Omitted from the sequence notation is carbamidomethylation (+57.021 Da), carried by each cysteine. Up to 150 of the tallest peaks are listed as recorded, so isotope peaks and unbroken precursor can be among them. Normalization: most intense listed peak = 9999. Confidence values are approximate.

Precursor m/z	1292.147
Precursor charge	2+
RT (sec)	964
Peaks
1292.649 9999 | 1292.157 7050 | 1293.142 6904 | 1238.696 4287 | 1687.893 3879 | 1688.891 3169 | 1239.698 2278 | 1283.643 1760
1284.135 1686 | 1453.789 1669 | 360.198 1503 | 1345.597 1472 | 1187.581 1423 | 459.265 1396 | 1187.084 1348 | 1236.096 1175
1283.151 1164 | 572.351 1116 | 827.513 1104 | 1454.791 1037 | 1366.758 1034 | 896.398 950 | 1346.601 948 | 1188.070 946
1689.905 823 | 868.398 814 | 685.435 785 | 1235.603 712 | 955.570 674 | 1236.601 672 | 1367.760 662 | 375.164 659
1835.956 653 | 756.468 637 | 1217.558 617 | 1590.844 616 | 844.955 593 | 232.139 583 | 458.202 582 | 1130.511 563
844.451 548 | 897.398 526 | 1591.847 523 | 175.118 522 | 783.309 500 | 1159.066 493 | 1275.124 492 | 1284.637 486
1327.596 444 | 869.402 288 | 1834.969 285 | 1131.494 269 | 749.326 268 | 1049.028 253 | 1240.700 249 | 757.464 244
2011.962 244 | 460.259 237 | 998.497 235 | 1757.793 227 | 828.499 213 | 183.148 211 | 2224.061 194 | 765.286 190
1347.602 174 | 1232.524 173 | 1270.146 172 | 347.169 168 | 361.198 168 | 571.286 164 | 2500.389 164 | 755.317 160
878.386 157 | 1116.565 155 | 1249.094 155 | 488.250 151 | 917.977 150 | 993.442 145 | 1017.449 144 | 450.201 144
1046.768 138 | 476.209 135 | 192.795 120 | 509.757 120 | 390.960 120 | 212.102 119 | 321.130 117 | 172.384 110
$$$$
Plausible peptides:
  LPGGYTCFPHSQPWQAALLVQGR (0.99)
Modifications: only the fixed ones | Chemical formula: C118H175N33O31S | Monoisotopic mass: 2582.2852 Da | Share of listed intensity explained: 61% | Cleavages seen: 18 of 22 | From protein: Kallikrein-13 (KLK13, Q9UKR3) | Location: 36-58
Fragment ions: 175.118 y1 | 183.148 a2 | 212.102 internal PGG | 232.139 y2 | 360.198 y3 | 361.198 y3 13C | 375.164 internal PGGY | 459.265 y4 | 488.250 b5 | 571.286 b6-18 | 572.351 y5 | 685.435 y6 | 749.326 b7 | 756.468 y7 | 827.513 y8 | 844.451 y15^2+ | 844.955 y15^2+ 13C | 868.398 a8 | 869.402 a8 13C | 878.386 b8-18 | 896.398 b8 | 897.398 b8 13C | 917.977 y16^2+ | 955.570 y9 | 993.442 b9 | 1130.511 b10 | 1187.084 y21^2+ | 1187.581 y21^2+ 13C | 1217.558 b11 | 1235.603 y22^2+ | 1236.096 y22^2+ 13C | 1236.601 y22^2+ 13C2 | 1238.696 y11 | 1239.698 y11 13C | 1240.700 y11 13C2 | 1283.151 precursor-18^2+ | 1283.643 precursor-18^2+ 13C | 1284.135 precursor-18^2+ 13C2 | 1284.637 precursor-18^2+ 13C3 | 1327.596 b12-18 | 1345.597 b12 | 1346.601 b12 13C | 1347.602 b12 13C2 | 1366.758 y12 | 1367.760 y12 13C | 1453.789 y13 | 1454.791 y13 13C | 1590.844 y14 | 1591.847 y14 13C | 1687.893 y15 | 1688.891 y15 13C | 1689.905 y15 13C2 | 1834.969 y16 | 2011.962 b18 | 2224.061 b20

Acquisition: Taxon: Homo sapiens. Method used for fragmentation: HCD.